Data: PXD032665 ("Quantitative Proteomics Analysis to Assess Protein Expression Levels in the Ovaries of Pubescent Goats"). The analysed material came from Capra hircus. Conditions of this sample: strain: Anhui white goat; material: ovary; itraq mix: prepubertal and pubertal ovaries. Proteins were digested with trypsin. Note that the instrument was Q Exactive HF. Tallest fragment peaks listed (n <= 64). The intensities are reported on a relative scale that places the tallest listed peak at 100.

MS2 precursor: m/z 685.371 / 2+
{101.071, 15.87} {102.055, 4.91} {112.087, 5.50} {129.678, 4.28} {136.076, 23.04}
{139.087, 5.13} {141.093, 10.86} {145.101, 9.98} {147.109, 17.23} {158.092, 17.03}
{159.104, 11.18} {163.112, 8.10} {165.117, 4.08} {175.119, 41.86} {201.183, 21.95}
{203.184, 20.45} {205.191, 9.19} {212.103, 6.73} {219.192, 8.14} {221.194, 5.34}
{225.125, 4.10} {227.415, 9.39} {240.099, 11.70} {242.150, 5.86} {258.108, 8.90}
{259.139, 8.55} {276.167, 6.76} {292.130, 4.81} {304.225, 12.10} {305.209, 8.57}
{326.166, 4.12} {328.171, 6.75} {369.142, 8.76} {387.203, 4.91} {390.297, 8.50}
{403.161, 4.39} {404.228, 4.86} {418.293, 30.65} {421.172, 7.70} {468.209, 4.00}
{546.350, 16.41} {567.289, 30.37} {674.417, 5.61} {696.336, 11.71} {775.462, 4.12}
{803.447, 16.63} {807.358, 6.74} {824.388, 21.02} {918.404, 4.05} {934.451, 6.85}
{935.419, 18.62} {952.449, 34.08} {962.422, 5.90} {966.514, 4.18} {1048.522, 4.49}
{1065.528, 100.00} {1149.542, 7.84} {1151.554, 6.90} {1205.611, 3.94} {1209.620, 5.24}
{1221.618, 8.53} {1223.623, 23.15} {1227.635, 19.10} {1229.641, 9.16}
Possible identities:
- (itraq8)-LQQEYQTR - 99%
Monoisotopic mass: 1368.7304 Da | Intensity explained: 49% | Neutral mass: 1368.727 Da
What each peak is: 101.071 is Q immonium; 102.055 is E immonium; 112.087 is R-NH3 immonium; 136.076 is Y immonium; 158.092 is y1-NH3; 175.119 is y1; 240.099 is int. QE-H2O; 258.108 is int. QE; 259.139 is y2-NH3; 276.167 is y2; 292.130 is int. YQ; 387.203 is y3-NH3; 390.297 is a1; 403.161 is int. QEY-H2O; 404.228 is y3; 418.293 is b1; 421.172 is int. QEY; 468.209 is y7-NH3++; 546.350 is b2; 567.289 is y4; 674.417 is b3; 696.336 is y5; 775.462 is a4; 803.447 is b4; 807.358 is y6-NH3; 824.388 is y6; 934.451 is y7-H2O; 935.419 is y7-NH3; 952.449 is y7; 966.514 is b5